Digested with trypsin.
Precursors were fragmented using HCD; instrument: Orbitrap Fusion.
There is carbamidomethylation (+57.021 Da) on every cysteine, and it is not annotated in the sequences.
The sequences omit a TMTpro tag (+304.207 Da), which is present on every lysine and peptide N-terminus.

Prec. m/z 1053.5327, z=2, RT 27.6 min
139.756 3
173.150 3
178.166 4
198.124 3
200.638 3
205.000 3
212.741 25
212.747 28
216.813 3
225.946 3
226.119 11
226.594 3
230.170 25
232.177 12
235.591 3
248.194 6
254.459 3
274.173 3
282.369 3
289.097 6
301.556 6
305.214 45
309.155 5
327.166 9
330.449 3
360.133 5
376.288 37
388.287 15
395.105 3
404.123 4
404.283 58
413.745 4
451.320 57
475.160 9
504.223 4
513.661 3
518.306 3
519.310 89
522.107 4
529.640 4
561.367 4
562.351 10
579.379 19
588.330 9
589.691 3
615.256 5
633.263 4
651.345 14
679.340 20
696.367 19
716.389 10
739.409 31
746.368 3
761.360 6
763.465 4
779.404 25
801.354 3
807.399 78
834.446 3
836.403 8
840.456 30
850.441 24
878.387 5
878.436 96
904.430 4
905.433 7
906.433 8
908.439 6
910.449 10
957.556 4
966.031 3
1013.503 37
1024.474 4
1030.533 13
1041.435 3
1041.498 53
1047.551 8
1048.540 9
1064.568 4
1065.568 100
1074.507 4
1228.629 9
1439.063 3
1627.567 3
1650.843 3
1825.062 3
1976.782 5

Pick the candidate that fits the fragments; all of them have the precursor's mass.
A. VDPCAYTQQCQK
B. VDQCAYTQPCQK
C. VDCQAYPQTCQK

Best fit: C
Matching b and y ions: 5 for A, 10 for B and 12 for C.

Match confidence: near certain, 99%
Peak assignments:
1065.568,y6
878.436,b5
519.310,b2
807.399,b4
404.283,b1
451.320,y1
1041.498,b6
305.214,cleaved tag
376.288,a1
1013.503,a6
739.409,y3
840.456,y4
779.404,a4
850.441,a5
679.340,b3
579.379,y2
651.345,a3
226.119,int PQ
562.351,y2-NH3
327.166,int PQT
475.160,int DCQA
1228.629,y7
1048.540,y6-NH3
1047.551,y6-H2O
289.097,int CQ
615.256,int PQTCQ
360.133,int CQA
309.155,int PQT-H2O
404.123,int DCQ
561.367,y2-H2O
1024.474,b6-NH3
198.124,int PQ-CO